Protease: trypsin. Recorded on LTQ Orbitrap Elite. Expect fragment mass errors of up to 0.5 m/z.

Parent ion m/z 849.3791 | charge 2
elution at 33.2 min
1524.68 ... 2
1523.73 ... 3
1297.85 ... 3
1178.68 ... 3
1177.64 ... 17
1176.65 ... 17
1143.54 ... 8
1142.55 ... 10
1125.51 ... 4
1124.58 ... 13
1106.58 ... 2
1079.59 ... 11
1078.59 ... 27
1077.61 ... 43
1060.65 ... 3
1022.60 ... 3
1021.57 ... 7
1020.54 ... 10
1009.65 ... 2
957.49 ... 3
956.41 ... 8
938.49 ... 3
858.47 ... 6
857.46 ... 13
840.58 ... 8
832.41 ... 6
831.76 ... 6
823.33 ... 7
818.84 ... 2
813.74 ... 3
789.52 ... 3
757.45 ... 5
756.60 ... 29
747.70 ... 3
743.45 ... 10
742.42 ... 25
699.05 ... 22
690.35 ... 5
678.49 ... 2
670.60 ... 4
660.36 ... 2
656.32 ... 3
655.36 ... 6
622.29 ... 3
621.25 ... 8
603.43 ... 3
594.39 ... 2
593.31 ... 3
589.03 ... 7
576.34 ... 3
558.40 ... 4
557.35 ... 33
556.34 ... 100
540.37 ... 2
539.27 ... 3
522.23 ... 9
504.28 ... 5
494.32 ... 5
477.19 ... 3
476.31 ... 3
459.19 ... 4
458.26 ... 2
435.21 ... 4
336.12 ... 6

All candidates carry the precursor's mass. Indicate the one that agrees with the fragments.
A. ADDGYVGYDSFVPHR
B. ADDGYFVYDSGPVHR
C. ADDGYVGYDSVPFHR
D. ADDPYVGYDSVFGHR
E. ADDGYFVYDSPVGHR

Answer: C
The matched b and y ions number 17 for A, 8 for B, 20 for C, 4 for D and 8 for E.

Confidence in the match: very high
Matched peaks:
459.19	y3
494.32	a5
504.28	b5-H2O
522.23	b5
556.34	y4
557.35	y4 iso1
589.03	y10++
593.31	a6
603.43	b6-H2O
621.25	b6
622.29	b6 iso1
655.36	y5
656.32	y5 iso1
660.36	b7-H2O
699.05	y12++
742.42	y6
743.45	y6 iso1
756.60	y13++
823.33	b8-H2O
840.58	precursor-H2O++
857.46	y7
858.47	y7 iso1
938.49	b9-H2O
956.41	b9
957.49	b9 iso1
1020.54	y8
1021.57	y8 iso1
1077.61	y9
1078.59	y9 iso1
1124.58	b11-H2O
1125.51	b11-H2O iso1
1142.55	b11
1143.54	b11 iso1
1176.65	y10
1523.73	b14
1524.68	b14 iso1